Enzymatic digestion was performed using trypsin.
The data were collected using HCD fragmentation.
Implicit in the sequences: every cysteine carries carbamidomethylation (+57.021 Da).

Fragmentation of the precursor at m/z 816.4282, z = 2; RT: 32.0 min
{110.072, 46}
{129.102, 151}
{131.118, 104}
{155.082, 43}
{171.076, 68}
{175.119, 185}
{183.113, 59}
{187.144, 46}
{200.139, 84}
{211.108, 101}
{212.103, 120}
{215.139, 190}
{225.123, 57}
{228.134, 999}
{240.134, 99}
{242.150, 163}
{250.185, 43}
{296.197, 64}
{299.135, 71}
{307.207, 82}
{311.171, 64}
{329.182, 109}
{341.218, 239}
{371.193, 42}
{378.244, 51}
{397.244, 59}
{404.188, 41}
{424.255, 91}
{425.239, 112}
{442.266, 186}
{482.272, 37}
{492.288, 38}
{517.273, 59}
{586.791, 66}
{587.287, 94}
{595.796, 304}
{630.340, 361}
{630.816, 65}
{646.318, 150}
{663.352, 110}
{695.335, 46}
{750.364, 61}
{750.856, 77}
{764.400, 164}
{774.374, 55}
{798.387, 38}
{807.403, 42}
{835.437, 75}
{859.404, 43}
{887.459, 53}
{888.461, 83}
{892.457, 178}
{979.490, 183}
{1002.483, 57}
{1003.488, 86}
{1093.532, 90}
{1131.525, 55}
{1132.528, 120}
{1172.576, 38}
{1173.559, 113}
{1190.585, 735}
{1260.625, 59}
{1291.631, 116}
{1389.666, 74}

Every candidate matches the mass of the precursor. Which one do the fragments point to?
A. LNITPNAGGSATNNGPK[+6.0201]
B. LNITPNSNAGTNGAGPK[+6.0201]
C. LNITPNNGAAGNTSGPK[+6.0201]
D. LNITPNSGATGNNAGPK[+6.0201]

LNITPNSGATGNNAGPK[+6.0201], listed as D.

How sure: secure
Peak annotations: 250.19 (y2), 307.21 (y3), 378.24 (y4), 492.29 (y5), 663.35 (y7), 764.40 (y8), 835.44 (y9), 892.46 (y10), 979.49 (y11), 1093.53 (y12), 1190.59 (y13), 595.80 (y13++), 1291.63 (y14), 646.32 (y14++), 228.13 (b2), 341.22 (b3), 442.27 (b4), 1172.58 (y13-H2O), 1173.56 (y13-NH3), 586.79 (y13-H2O++), 587.29 (y13-NH3++), 211.11 (b2-NH3), 424.26 (b4-H2O), 425.24 (b4-NH3), 200.14 (a2), 155.08 (int. GP), 187.14 (int. IT-CO), 212.10 (int. PN), 215.14 (int. IT), 299.14 (int. PNS), 311.17 (int. NIT-H2O), 329.18 (int. NIT)